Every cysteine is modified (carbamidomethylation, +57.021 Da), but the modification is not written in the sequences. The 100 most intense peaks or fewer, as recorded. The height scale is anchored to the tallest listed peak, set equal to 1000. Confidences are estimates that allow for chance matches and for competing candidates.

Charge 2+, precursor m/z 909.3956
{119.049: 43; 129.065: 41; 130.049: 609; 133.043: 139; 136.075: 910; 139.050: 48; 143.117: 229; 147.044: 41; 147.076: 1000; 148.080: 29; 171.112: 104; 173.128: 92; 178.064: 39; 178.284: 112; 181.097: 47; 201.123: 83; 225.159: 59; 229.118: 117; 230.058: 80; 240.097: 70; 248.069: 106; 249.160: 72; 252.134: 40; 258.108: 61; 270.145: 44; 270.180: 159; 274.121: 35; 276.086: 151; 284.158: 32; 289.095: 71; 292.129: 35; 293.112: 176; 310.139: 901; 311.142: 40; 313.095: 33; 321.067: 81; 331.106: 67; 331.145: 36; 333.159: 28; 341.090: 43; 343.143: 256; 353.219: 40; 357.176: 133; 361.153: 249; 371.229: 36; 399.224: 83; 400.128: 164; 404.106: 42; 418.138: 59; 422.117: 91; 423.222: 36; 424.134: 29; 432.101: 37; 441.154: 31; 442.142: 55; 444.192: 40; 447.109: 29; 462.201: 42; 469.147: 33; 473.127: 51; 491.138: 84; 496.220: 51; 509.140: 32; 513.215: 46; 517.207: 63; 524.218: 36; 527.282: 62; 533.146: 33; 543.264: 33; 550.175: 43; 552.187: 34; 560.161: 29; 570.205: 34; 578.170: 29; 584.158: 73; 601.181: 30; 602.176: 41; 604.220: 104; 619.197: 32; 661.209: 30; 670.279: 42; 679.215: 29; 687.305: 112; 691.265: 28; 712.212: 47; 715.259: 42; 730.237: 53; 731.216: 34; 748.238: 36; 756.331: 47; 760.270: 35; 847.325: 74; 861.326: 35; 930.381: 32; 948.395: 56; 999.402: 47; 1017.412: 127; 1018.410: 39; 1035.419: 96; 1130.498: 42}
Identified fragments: [(147.076, "y1 +Q"), (310.139, "y2 +Y"), (423.222, "y3 +L"), (670.279, "y5 +CS"), (171.112, "b2 +GI"), (270.180, "b3 +V"), (399.224, "b4 +E"), (527.282, "b5 +Q"), (687.305, "b6 +C"), (948.395, "b8 +CT"), (1035.419, "b9 +S"), (129.065, "y1-H2O"), (130.049, "y1-NH3"), (292.129, "y2-H2O"), (293.112, "y2-NH3"), (930.381, "b8-H2O"), (1017.412, "b9-H2O"), (1130.498, "b10-H2O"), (143.117, "a2"), (371.229, "a4"), (173.128, "internal SI-CO"), (201.123, "internal SI"), (229.118, "internal VE"), (230.058, "internal CS-H2O"), (240.097, "internal EQ-H2O"), (248.069, "internal CS"), (258.108, "internal EQ"), (274.121, "internal IC"), (289.095, "internal QC"), (321.067, "internal CC"), (343.143, "internal SIC-H2O"), (357.176, "internal VEQ"), (361.153, "internal SIC"), (400.128, "internal EQC-H2O"), (404.106, "internal CCT-H2O"), (418.138, "internal EQC"), (422.117, "internal CCT"), (462.201, "internal CTSI"), (517.207, "internal VEQC"), (524.218, "internal CSLY"), (550.175, "internal QCCT"), (578.170, "internal EQCC"), (133.043, "immonium C(cam)"), (136.075, "immonium Y"), (148.080, "y1+i"), (311.142, "y2+i"), (1018.410, "b9-H2O+i")]
Best hit: GIVEQCCTSICSLYQ (high)
Modified residues: only the fixed ones | Elemental formula: C74H120N20O27S3 | Calculated monoisotopic mass: 1816.7794 Da | Matched intensity: 74% | Taxon: Homo sapiens | Neutral mass: 1816.777 Da | Termini: one end was not made by the enzyme

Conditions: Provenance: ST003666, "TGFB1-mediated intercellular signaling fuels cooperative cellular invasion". In terms of species, the sample is from Homo sapiens. The sample: material: conditioned medium; strain: follower subpopulation. Enzyme: trypsin. The peptide ions were fragmented by HCD; the mass spectrometer was Thermo Orbitrap Fusion Lumos Tribrid.